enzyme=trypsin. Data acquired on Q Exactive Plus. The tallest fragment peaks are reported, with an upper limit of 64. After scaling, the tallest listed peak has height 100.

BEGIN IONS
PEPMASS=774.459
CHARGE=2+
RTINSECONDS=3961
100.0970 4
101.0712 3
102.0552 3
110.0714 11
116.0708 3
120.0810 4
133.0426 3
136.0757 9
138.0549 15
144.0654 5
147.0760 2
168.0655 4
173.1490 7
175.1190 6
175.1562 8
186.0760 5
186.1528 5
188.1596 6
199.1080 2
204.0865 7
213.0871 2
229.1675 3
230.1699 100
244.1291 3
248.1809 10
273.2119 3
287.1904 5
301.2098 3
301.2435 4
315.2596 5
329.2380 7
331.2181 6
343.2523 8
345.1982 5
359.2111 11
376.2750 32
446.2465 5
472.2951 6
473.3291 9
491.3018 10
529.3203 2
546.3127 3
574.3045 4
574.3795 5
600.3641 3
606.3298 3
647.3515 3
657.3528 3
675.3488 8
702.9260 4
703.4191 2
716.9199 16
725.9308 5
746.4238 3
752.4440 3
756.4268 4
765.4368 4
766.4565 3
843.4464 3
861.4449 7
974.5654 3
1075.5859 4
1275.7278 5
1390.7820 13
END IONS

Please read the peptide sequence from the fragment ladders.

The precursor sits at m/z 774.459 with charge 2+, so the neutral mass is 1546.903 Da.

y series, read from the C-terminus, beginning at water plus a proton (19.018):
y1 116.0708: +97.0530 = P
y2 473.3291: +357.2583 = K(+229.16)
y3 574.3795: +101.0504 = T
From the last y ion to the whole peptide (MH+): 973.53 = an open gap

b series, read from the N-terminus, beginning at a proton (1.007):
b1 359.2111: +358.2038 = E with the terminal +229.16
b2 446.2465: +87.0354 = S
b3 574.3045: +128.0580 = Q
b4 675.3488: +101.0443 = T
b(n) 861.4449: +186.0961 = a gap (could be W, or S + V, in either order)
b(n) 1075.5859: +214.1410 = a gap (could be L/I + T, in either order)
Gap from the last b ion to MH+ - H2O: 454.31 = a gap (could be K(+229.16) + P, in either order)

Across the two ladders, b 861.4449 to the complement of y 574.3795: 113.09 = L/I

Putting the steps together: [TMT6plex]-ESQT<gap 186.0961>LTK[TMT6plex]P. This is not a full sequence. Leu and Ile weigh the same, so both are written L.

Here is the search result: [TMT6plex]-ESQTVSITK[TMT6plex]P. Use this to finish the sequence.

186.0961 Da is VS, whose residues add up to 186.100.
The peptide's calculated mass is 1546.897 Da.

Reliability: confident
Fragment annotation:
101.0712 immonium Q
102.0552 immonium E
116.0708 y1
230.1699 intact tag
331.2181 a1
359.2111 b1
446.2465 b2
473.3291 y2
546.3127 a3
574.3045 b3
574.3795 y3
657.3528 b4-H2O
675.3488 b4
716.9199 b9²⁺
765.4368 precursor-H2O²⁺
843.4464 b6-H2O
861.4449 b6
1075.5859 b8